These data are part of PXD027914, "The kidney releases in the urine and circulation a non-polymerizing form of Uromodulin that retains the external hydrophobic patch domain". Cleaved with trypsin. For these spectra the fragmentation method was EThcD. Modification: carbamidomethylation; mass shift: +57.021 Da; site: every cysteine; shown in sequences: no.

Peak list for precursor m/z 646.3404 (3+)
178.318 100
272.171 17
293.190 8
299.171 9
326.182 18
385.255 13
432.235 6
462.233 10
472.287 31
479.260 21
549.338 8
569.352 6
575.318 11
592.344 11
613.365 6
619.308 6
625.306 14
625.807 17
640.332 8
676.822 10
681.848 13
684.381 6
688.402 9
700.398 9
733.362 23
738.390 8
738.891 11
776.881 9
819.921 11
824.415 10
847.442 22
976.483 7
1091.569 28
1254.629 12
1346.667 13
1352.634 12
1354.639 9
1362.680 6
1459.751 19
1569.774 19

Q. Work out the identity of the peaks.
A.
ion	m/z
y2 +PR	272.171
y3 +L	385.255
y4 +S	472.287
y5(2+) +I	293.190
y6 +D	700.398
y7(2+) +Y	432.235
y10(2+) +EQE	625.306
y11 +L	1362.680
y11(2+)	681.848
y12(2+) +L	738.390
y13(2+) +Y	819.921
z5	569.352
z6 +D	684.381
z7 +Y	847.442
z8 +E	976.483
z11 +LEQ	1346.667
z12 +L	1459.751
b4	299.171
b5 +Y	462.233
b6 +L	575.318
b7 +L	688.402
b12	1352.634
c5	479.260
c6 +L	592.344
c10	1091.569
c11 +Y	1254.629
c14 +DIS	1569.774
precursor-H2O(3+)	640.332
y10(2+) iso1	625.807
y12(2+) iso1	738.891

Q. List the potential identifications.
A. GGIAYLLEQEYDISLPR
Chance of being right: 99%

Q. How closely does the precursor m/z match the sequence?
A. Theoretical m/z = 646.3387, thus error = +2.7 ppm.

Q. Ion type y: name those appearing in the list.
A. y2, y3, y4, y5, y6, y7, y10, y11, y12 and y13.

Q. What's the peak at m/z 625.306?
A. Identity of m/z 625.306: y10(2+) - the last 10 residues (EQEYDISLPR), charge 2+.